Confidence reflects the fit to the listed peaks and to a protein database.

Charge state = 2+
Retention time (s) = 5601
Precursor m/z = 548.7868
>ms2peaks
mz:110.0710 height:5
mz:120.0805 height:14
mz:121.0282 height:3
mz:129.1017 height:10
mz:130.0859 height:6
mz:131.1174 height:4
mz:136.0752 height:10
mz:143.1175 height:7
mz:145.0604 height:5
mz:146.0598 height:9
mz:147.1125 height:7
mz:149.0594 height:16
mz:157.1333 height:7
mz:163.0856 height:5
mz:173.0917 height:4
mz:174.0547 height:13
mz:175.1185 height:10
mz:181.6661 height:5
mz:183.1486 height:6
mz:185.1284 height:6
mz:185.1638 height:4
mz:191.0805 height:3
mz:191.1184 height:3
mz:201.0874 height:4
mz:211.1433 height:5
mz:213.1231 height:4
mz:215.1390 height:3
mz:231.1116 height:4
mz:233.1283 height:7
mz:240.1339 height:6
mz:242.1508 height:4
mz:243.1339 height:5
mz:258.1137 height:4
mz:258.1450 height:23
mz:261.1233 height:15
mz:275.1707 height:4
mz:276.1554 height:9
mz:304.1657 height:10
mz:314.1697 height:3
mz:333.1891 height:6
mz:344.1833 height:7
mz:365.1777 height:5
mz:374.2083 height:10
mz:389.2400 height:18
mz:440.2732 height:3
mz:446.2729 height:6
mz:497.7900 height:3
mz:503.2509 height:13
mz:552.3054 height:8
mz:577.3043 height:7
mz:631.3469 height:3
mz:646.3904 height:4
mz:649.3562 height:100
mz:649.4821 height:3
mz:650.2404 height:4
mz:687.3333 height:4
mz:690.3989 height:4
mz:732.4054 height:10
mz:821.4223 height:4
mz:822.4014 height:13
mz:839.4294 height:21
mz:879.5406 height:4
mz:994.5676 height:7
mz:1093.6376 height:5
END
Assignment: SGLW(+3.99)PYLEK
Confidence: fairly confident
Mods: oxidation to kynurenine on W4; Mass error: -0.9 ppm; Bonds covered: 7 of 8; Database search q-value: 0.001; Organism: Mycobacterium tuberculosis
Peak assignments: 147.1125 y1; 276.1554 y2; 389.2400 y3; 552.3054 y4; 649.3562 y5; 839.4294 y6; 145.0604 b2; 258.1450 b3; 821.4223 b7; 129.1017 y1-H2O; 130.0859 y1-NH3; 631.3469 y5-H2O; 822.4014 y6-NH3; 240.1339 b3-H2O; 215.1390 internal LE-CO; 233.1283 internal PY-CO; 243.1339 internal LE; 261.1233 internal PY; 304.1657 internal LW(+3.99); 374.2083 internal PYL; 503.2509 internal PYLE; 136.0752 immonium Y

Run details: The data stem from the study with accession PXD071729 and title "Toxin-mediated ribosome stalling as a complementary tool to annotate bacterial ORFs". Organism(s): Mycobacterium tuberculosis H37Rv. Protease for the digest: trypsin. Mass spectrometer: Orbitrap Eclipse.